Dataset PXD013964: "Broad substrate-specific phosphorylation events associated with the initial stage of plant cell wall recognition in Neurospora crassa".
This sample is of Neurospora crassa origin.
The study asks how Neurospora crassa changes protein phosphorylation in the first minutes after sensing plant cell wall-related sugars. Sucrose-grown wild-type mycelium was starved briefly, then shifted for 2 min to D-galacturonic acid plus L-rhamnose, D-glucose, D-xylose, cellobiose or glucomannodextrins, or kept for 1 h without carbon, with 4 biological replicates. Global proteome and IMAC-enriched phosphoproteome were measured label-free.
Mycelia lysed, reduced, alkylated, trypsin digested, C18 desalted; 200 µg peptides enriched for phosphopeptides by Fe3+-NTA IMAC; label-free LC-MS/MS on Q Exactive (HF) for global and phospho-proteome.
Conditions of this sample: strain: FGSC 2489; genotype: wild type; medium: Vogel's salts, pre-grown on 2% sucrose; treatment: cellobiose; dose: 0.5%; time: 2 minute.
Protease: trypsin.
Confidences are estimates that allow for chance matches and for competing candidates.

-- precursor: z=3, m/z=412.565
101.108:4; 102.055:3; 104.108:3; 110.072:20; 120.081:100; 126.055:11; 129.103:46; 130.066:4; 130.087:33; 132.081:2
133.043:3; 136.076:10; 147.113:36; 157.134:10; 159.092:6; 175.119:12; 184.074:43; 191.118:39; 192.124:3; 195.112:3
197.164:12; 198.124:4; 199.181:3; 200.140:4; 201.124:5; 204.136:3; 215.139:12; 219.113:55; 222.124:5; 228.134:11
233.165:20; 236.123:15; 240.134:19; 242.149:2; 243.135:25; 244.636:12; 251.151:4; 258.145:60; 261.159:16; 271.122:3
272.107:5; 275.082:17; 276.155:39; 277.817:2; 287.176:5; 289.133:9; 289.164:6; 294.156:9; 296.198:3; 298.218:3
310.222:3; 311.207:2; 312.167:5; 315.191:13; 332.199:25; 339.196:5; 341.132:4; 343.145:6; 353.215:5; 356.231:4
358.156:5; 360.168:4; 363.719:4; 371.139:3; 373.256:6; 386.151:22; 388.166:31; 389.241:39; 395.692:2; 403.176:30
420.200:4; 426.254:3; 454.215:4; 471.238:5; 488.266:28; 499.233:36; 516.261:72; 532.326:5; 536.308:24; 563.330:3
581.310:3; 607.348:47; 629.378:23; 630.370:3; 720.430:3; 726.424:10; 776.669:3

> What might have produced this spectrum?
1) KC[Carbamidomethyl]NILAFLEK | secure

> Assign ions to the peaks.
| m/z | ion |
|---|---|
| 120.081 | imm(F) |
| 516.261 | b4 |
| 258.145 | y2-H2O |
| 219.113 | internal-AF |
| 607.348 | y5 |
| 129.103 | y1-H2O |
| 191.118 | internal-AF-CO |
| 389.241 | y3 |
| 276.155 | y2 |
| 147.113 | y1 |
| 499.233 | b4-NH3 |
| 130.087 | y1-NH3 |
| 388.166 | internal-C[Carbamidomethyl]NI |
| 403.176 | b3 |
| 488.266 | a4 |
| 332.199 | internal-LAF |
| 243.135 | internal-LE |
| 536.308 | y4 |
| 386.151 | b3-NH3 |
| 233.165 | internal-FL-CO |
| 275.082 | internal-C[Carbamidomethyl]N |
| 261.159 | internal-FL |
| 215.139 | internal-LE-CO |
| 228.134 | internal-NI |
| 289.133 | b2 |
| 272.107 | b2-NH3 |
| 130.066 | y2-NH3^2 |
| 101.108 | a1 |
| 200.140 | internal-NI-CO |
| 720.430 | y6 |
| 133.043 | imm(C(cam)) |
| 271.122 | b2-H2O |
| 102.055 | imm(E) |

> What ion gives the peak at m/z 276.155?
At m/z 276.155 the ion is y2, which denotes the last 2 residues (EK), charge 1+.